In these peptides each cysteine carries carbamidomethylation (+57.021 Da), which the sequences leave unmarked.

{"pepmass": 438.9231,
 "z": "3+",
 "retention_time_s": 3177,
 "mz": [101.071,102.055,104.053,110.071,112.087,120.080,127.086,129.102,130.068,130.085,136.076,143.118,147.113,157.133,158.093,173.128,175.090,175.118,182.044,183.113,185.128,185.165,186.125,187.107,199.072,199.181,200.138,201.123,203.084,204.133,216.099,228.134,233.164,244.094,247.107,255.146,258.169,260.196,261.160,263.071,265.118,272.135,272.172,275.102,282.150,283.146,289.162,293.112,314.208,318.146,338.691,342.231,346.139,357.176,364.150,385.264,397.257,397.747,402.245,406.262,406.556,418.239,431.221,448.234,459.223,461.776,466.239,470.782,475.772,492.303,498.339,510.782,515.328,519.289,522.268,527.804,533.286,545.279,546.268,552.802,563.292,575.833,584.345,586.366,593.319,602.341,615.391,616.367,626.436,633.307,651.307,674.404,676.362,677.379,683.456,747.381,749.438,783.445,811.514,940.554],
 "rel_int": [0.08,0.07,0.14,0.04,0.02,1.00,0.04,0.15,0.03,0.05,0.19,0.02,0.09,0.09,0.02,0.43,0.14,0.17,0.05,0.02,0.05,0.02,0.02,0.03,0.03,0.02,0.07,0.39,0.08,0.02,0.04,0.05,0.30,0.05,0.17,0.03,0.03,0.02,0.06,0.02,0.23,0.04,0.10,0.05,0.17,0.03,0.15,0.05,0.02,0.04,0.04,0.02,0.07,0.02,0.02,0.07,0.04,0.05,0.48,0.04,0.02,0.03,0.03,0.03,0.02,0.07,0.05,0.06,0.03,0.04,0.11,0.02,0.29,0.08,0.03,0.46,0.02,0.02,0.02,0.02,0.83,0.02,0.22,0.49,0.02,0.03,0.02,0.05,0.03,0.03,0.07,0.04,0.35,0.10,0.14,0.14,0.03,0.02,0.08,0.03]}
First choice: FLNEQGKILPR
Conf.: 99%
Chemical formula: C60H99N17O16
Precursor mass error: +1.4 ppm
Share of listed intensity explained: 32%
Backbone bonds with an ion: 9 of 10
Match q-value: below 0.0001
Precursor neutral mass: 1313.747 Da
Order not shown by the fragments: none
Interpreted peaks:
* 175.12 = y1 +R
* 272.17 = y2 +P
* 498.34 = y4 +IL
* 626.44 = y5 +K
* 683.46 = y6 +G
* 342.23 = y6 2+
* 811.51 = y7 +Q
* 406.26 = y7 2+
* 940.55 = y8 +E
* 470.78 = y8 2+
* 527.80 = y9 2+ +N
* 584.35 = y10 2+ +L
* 261.16 = b2 +FL
* 158.09 = y1-NH3
* 255.15 = y2-NH3
* 397.75 = y7-NH3 2+
* 461.78 = y8-H2O 2+
* 519.29 = y9-NH3 2+
* 575.83 = y10-NH3 2+
* 233.16 = a2
* 357.18 = int LNE
* 101.07 = imm. Q
* 102.06 = imm. E
* 112.09 = imm. R-NH3
* 120.08 = imm. F

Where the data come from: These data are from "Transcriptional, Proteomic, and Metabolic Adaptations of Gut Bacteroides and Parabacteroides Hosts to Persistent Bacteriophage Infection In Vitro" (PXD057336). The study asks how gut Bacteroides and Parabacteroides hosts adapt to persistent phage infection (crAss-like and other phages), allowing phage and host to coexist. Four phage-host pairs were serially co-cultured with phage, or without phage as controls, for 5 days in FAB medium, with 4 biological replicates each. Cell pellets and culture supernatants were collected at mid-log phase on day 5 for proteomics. Protease for the digest: trypsin. Which instrument and fragmentation? Orbitrap Exploris 480 and HCD.